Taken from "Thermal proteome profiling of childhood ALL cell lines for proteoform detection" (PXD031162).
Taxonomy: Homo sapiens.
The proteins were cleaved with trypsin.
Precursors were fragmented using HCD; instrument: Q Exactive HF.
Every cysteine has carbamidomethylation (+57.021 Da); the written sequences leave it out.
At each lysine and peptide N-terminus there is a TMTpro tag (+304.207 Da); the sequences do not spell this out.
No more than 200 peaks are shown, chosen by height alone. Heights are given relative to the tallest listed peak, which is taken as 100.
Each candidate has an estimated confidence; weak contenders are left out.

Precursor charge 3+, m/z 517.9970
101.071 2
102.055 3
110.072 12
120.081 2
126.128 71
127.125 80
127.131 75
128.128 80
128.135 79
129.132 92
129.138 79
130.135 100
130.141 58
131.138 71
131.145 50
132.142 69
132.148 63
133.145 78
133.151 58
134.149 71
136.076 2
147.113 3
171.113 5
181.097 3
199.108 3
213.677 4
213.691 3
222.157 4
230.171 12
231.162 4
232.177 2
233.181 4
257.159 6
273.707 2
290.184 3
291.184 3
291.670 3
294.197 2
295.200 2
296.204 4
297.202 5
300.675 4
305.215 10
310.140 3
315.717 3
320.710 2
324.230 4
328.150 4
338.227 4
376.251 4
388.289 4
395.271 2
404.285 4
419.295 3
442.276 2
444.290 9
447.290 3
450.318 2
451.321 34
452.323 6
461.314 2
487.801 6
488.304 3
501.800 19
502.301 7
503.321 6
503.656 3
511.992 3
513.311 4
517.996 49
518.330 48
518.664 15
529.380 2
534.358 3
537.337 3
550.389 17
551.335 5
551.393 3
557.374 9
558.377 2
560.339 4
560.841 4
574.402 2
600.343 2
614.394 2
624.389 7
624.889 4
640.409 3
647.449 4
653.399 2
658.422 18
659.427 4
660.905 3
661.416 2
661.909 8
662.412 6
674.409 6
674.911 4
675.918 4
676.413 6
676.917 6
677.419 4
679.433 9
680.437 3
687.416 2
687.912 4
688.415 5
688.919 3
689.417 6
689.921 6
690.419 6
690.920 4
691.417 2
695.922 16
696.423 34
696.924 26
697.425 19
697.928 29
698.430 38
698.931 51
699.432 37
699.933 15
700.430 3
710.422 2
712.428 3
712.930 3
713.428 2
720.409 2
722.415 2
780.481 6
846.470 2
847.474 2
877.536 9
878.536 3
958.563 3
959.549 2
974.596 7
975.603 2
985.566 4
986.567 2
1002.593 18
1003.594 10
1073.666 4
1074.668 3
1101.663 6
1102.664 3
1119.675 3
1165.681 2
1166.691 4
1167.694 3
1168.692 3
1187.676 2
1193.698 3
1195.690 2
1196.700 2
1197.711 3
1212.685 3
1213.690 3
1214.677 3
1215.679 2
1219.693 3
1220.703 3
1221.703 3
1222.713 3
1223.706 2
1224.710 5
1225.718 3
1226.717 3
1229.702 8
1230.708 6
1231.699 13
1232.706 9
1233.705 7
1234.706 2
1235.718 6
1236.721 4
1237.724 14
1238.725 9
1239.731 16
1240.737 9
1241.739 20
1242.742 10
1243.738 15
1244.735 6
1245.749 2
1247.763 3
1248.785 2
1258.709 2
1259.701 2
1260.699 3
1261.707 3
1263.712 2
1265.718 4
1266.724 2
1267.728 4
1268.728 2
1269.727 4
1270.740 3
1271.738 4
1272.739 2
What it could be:
1. RLTPTEVK | firm, 99%
Modified residues: only the fixed ones
Calculated mass: 1550.9641 Da
Precursor error: +3.2 ppm
Explained intensity: 65%
Bonds covered: 7 of 7
Source protein: Proteasome subunit alpha type-2 (PSMA2, P25787)
Marked peaks: 451.321 (y1 +K) | 550.389 (y2 +V) | 679.433 (y3 +E) | 780.481 (y4 +T) | 877.536 (y5 +P) | 461.314 (b1 +R) | 231.162 (b1^2) | 574.402 (b2 +L) | 338.227 (b3^2 +T) | 1002.593 (b6 +PTE) | 501.800 (b6^2) | 1101.663 (b7 +V) | 551.335 (b7^2) | 661.416 (y3-18) | 1073.666 (y7-18) | 537.337 (y7-18^2) | 557.374 (b2-17) | 658.422 (b3-17) | 985.566 (b6-17) | 647.449 (a3) | 974.596 (a6) | 511.992 (prec-18^3) | 517.996 (prec^3) | 310.140 (int(PTE-18)) | 328.150 (int(PTE)) | 102.055 (imm E) | 305.215 (intact tag) | 126.128 (tag reporter) | 127.125 (tag reporter) | 127.131 (tag reporter) | 128.128 (tag reporter) | 128.135 (tag reporter) | 129.132 (tag reporter) | 129.138 (tag reporter) | 130.135 (tag reporter) | 130.141 (tag reporter) | 131.138 (tag reporter) | 131.145 (tag reporter) | 132.142 (tag reporter) | 132.148 (tag reporter) | 133.145 (tag reporter) | 133.151 (tag reporter) | 134.149 (tag reporter) | 452.323 (y1 iso1) | 502.301 (b6^2 iso1) | 518.330 (prec^3 iso1) | 518.664 (prec^3 iso2) | 551.393 (y2 iso1) | 558.377 (b2-17 iso1) | 659.427 (b3-17 iso1) | 680.437 (y3 iso1) | 878.536 (y5 iso1) | 975.603 (a6 iso1) | 986.567 (b6-17 iso1) | 1003.594 (b6 iso1) | 1074.668 (y7-18 iso1) | 1102.664 (b7 iso1)